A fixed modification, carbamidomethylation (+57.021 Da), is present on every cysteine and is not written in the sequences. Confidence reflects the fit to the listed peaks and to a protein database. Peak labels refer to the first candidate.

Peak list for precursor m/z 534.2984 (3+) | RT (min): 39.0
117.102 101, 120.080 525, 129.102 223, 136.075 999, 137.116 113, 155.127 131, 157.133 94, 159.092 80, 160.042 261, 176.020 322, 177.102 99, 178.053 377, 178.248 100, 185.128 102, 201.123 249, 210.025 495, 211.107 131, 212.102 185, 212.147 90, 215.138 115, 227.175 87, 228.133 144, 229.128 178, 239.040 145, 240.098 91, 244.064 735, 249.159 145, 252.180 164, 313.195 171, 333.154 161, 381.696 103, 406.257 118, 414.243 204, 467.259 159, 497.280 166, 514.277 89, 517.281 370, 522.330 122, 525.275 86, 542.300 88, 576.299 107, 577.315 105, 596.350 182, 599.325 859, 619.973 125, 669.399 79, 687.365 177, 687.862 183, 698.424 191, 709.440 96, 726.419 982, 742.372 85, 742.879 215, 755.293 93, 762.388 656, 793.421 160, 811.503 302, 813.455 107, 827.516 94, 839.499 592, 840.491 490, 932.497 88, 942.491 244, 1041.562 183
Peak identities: 155.127 = y1, 212.147 = y2, 313.195 = y3, 414.243 = y4, 542.300 = y5, 599.325 = y6, 762.388 = y7, 381.696 = y7++, 932.497 = y9, 522.330 = b4, 669.399 = b5, 726.419 = b6, 839.499 = b7, 137.116 = y1-H2O, 525.275 = y5-NH3, 1041.562 = b9-H2O, 698.424 = a6, 811.503 = a7, 120.080 = Imm-F, 136.075 = Imm-Y
ID: LR[+10.0083]EIFGLYGQTTGK[+8.0142]
Est. probability: 99%
Chemical formula: C60[13C]12H115N13[15N]6O21; Monoisotopic mass: 1599.8740 Da; Error: -0.4 ppm; Bond coverage: 10 of 13; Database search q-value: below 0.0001; Measured neutral mass: 1599.873 Da; Order not shown by the fragments: L1-I4

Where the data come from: This sample is of Homo sapiens origin. Sample details: strain: PC-3; material: cells; extract: streptavidin pull-down of APEX-biotinylated proteins; silac mix: light empty-vector APEX control and heavy APEX-G3BP1. Digestion: trypsin. These are HCD spectra acquired on Orbitrap Fusion Lumos.